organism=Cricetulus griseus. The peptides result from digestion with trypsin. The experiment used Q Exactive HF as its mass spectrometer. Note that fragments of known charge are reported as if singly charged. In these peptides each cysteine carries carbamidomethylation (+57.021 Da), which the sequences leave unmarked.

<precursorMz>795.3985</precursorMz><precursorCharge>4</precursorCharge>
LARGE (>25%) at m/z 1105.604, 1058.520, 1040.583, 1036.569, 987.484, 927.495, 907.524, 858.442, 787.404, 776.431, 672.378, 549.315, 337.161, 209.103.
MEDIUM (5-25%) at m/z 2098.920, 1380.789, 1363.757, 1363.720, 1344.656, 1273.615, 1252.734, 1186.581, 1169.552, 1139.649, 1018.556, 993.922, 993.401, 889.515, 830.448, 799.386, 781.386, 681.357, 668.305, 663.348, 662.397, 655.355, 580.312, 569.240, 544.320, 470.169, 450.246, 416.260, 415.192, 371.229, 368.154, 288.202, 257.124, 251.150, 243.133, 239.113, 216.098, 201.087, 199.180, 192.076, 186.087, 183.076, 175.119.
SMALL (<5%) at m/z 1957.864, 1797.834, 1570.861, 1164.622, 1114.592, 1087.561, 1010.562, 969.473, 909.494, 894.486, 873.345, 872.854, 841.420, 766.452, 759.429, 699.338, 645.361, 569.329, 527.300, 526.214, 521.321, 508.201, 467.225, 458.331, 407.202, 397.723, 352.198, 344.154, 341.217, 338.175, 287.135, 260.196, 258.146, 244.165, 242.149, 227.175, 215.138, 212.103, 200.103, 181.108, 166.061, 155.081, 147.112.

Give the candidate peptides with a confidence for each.
IHSIETLLEAGQAQNTQASQAEADQQQIR
Assignment confidence: secure, 99%

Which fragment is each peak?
[(175.119, "y1"), (288.202, "y2"), (416.260, "y3"), (544.320, "y4"), (672.378, "y5"), (787.404, "y6"), (858.442, "y7"), (987.484, "y8"), (1058.520, "y9"), (1186.581, "y10"), (1273.615, "y11"), (1344.656, "y12"), (251.150, "b2"), (580.312, "b5"), (681.357, "b6"), (397.723, "b7++"), (907.524, "b8"), (1036.569, "b9"), (1164.622, "b11"), (1363.720, "b13"), (655.355, "y5-NH3"), (841.420, "y7-NH3"), (969.473, "y8-H2O"), (1169.552, "y10-NH3"), (1797.834, "y16-H2O"), (663.348, "b6-H2O"), (776.431, "b7-H2O"), (889.515, "b8-H2O"), (1018.556, "b9-H2O"), (183.076, "EA-H2O internal"), (186.087, "GQ internal"), (199.180, "LL-CO internal"), (200.103, "QA internal"), (201.087, "EA internal"), (215.138, "TL internal"), (216.098, "NT internal"), (227.175, "LL internal"), (242.149, "QI internal"), (243.133, "IE internal"), (257.124, "QQ internal"), (287.135, "QAS internal"), (344.154, "QNT internal"), (415.192, "AQNT internal"), (467.225, "HSIE internal")]

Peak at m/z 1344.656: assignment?
That's y12 at m/z 1344.656, in other words the last 12 residues (ASQAEADQQQIR), charge 1+.

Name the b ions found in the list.
b2, b5, b6, b7, b8, b9, b11 and b13.

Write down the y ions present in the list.
y1, y2, y3, y4, y5, y6, y7, y8, y9, y10, y11 and y12.